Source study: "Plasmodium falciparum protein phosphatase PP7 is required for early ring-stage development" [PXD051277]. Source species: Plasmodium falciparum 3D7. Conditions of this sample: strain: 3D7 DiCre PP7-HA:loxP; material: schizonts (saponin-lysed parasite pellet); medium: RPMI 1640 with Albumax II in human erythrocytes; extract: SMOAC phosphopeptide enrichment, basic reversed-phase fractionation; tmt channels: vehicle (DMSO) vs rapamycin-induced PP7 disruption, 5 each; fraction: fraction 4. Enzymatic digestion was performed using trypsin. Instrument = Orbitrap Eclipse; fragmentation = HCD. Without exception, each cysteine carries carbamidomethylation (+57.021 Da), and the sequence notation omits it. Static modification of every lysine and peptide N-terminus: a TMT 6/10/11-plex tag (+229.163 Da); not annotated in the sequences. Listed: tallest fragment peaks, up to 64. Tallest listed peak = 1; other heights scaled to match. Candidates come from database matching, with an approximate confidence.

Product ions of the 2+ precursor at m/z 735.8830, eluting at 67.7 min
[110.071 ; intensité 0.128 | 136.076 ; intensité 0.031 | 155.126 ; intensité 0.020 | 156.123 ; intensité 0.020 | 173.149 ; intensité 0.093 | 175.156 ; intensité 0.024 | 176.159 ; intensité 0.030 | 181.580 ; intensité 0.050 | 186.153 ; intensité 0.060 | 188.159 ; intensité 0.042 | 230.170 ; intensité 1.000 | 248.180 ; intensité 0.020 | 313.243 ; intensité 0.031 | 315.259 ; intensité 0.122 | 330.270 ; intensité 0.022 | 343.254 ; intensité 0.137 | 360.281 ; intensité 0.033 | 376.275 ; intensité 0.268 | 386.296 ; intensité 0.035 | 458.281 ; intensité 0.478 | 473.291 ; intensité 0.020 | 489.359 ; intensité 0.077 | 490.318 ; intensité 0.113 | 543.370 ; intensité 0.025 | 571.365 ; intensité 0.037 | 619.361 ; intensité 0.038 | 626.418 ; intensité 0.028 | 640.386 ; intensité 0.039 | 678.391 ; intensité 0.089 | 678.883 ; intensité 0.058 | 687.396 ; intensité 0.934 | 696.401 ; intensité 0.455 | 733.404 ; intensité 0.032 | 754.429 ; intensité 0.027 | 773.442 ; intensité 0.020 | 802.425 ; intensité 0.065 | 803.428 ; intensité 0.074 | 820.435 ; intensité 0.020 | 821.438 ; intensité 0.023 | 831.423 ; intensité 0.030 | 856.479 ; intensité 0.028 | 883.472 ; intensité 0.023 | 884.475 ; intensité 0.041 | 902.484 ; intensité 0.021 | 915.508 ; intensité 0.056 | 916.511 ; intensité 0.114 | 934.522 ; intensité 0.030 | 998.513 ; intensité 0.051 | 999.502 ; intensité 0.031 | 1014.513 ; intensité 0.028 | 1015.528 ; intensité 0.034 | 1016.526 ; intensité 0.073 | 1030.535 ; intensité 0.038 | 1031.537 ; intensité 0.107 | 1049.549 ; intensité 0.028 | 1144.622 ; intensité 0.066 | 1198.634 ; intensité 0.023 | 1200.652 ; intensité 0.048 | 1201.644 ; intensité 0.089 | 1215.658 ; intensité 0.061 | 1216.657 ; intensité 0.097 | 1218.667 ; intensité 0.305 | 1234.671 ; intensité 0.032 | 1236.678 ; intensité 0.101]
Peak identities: 376.275 y1 | 490.318 y2 | 619.361 y3 | 733.404 y4 | 343.254 b1 | 458.281 b2 | 571.365 b3 | 473.291 y2-NH3 | 802.425 y5-H3PO4 | 915.508 y6-H3PO4 | 1030.535 y7-H3PO4 | 640.386 b4-H3PO4 | 754.429 b5-H3PO4 | 883.472 b6-H3PO4 | 315.259 a1 | 543.370 a3 | 230.170 cleaved tag
Interpretation: LDIS[Phospho]NENK
Reliability: very high, 99%
Modified residues: phosphorylation on S4; Chemical formula: C54[13C]8H106N13[15N]2O23P; Precursor mass error: -1.2 ppm; Matched intensity: 40%; Backbone bonds with an ion: 7 of 7; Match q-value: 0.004; Protein: Uncharacterized protein (PF3D7_0529800, Q8I3H0); Protein positions: 1747-1754; Species: Plasmodium falciparum; Neutral mass: 1469.751 Da; Order not shown by the fragments: none